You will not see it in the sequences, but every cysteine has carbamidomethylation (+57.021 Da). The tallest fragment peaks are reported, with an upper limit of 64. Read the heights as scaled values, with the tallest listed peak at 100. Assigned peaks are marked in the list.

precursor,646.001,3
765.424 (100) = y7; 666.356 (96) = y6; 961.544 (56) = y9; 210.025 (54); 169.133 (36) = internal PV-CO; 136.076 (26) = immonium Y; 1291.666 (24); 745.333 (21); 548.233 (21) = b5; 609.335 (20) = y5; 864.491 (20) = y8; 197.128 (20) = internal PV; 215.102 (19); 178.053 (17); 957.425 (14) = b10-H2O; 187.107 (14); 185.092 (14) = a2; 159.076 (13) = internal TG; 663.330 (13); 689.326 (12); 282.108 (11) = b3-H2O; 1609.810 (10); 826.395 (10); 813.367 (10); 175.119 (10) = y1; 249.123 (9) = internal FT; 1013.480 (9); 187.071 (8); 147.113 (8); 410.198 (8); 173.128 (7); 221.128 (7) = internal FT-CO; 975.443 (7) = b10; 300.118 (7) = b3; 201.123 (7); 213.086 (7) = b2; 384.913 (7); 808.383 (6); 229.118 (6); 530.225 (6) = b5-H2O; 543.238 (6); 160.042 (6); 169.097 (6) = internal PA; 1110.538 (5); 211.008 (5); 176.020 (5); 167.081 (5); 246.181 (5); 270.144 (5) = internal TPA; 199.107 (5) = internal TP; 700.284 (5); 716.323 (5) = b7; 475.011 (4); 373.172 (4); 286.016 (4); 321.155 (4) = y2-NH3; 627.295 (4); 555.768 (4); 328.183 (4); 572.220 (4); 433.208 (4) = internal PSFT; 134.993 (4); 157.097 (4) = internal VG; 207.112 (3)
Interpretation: DPSFTPATGTPVVGGLTYR
Certainty: 0.99
Mods: none; Formula: C87H134N22O28; Monoisotopic mass: 1934.9738 Da; Bonds covered: 10 of 18; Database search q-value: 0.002; Protein: Arginase-1 (ARG1, P05089); Taxon: Homo sapiens; Neutral mass: 1934.981 Da; Termini: one end was not made by the enzyme; Residues the ladder does not order: D1-P2, F4-T5, P6-A7, T8-T10, G15-Y18

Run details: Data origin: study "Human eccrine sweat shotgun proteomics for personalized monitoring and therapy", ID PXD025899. Organism: Homo sapiens. The sample: material: eccrine sweat; clinical group: healthy. Digestion of the proteins employed trypsin. The mass spectrometer used for acquisition was Q Exactive Plus. Processing: isotope clusters collapsed and converted to charge 1; other peaks left as measured.